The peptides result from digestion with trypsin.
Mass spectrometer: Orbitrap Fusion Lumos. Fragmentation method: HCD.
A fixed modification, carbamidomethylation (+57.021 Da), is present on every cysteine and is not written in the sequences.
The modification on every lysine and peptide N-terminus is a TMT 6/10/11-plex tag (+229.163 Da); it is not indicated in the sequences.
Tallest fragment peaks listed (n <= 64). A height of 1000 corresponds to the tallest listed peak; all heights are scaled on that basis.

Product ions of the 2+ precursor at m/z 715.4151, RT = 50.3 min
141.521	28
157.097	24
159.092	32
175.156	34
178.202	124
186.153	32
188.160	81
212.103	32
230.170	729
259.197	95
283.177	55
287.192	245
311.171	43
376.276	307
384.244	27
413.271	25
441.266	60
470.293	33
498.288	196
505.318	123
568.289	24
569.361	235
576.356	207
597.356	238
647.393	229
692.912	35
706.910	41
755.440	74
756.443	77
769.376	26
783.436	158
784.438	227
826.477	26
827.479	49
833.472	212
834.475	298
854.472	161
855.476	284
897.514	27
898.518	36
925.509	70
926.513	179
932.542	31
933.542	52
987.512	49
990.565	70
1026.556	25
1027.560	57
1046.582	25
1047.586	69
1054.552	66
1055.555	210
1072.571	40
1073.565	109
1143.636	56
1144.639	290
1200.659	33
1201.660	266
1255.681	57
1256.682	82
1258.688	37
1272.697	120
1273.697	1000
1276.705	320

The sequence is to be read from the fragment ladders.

Given a precursor m/z of 715.4151 and a charge of 2+, the neutral mass equals 1428.816 Da.

y-ion series, C-terminus onward, starting at 19.018 (water plus a proton):
y1 376.276: +357.258 = K(+229.16)
y2 505.318: +129.042 = E
y3 576.356: +71.038 = A
y4 647.393: +71.037 = A
y5 833.472: +186.079 = W
y6 932.542: +99.070 = V
y ion 1046.582: +114.040 = perhaps N, or G + G
y ion 1143.636: +97.054 = P
Difference between MH+ and the last y ion: 286.19 = G with the terminal +229.16

Reading the b ions from the N-terminus, with a proton (1.007) as the start:
b1 287.192: +286.185 = G with the terminal +229.16
b2 384.244: +97.052 = P
b3 441.266: +57.022 = G
b4 498.288: +57.022 = G
b5 597.356: +99.068 = V
b6 783.436: +186.080 = W
b7 854.472: +71.036 = A
b8 925.509: +71.037 = A
b9 1054.552: +129.043 = E
End of the b ladder to MH+ - H2O: 357.26 = K(+229.16)

Assigned peptide GPGGVWAAEK, theoretical mass 1428.813 Da.

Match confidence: 0.99
Assigned peaks: 230.170 = tag ion; 376.276 = y1; 287.192 = b1; 597.356 = b5; 569.361 = a5; 647.393 = y4; 833.472 = y5; 576.356 = y3; 498.288 = b4; 854.472 = b7; 783.436 = b6; 505.318 = y2; 259.197 = a1; 755.440 = a6; 925.509 = b8; 1054.552 = b9; 441.266 = b3; 1143.636 = y9; 311.171 = internal PGGV; 470.293 = a4; 159.092 = imm. W; 212.103 = internal PGG; 932.542 = y6; 897.514 = a8; 384.244 = b2; 826.477 = a7; 1026.556 = a9; 413.271 = a3; 1046.582 = y8; 568.289 = internal PGGVWA